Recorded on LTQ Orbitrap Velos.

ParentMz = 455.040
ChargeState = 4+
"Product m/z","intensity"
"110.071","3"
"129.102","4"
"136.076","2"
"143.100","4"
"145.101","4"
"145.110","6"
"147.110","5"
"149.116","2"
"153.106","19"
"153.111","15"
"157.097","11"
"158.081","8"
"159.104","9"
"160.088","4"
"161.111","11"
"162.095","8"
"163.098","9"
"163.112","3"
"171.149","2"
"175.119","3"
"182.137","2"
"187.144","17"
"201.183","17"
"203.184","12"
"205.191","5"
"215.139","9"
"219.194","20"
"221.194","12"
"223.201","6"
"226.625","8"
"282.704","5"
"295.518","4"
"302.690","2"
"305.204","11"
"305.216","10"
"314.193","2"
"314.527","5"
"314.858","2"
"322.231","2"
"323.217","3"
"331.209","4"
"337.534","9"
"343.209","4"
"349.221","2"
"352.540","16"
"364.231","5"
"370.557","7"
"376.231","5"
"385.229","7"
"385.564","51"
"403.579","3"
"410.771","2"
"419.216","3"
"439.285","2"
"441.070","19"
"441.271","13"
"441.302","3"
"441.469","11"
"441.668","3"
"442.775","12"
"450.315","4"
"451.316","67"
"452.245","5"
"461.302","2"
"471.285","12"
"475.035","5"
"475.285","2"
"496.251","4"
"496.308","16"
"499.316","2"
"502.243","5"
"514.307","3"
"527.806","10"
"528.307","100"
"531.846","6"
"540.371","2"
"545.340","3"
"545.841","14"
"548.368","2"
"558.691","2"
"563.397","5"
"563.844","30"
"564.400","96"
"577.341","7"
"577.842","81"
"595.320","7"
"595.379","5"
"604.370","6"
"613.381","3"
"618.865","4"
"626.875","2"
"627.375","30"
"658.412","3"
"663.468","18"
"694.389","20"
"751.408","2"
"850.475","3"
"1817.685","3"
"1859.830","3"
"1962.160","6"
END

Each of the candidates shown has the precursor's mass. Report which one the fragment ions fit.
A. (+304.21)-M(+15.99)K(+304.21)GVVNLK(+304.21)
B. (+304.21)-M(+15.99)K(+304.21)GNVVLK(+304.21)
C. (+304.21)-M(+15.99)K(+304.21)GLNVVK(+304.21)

B, (+304.21)-M(+15.99)K(+304.21)GNVVLK(+304.21). Matches (b and y ions) = 7 for A, 10 for B and 4 for C.

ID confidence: 99%
Identified fragments: 528.31 b4(2+), 564.40 y2, 577.84 b5(2+), 451.32 y1, 627.38 b6(2+), 663.47 y3, 442.78 b2(2+), 471.29 b3(2+), 305.22 intact tag, 604.37 K(+304.21)GN internal, 282.70 y2(2+), 452.25 b1, 618.87 b6-NH3(2+)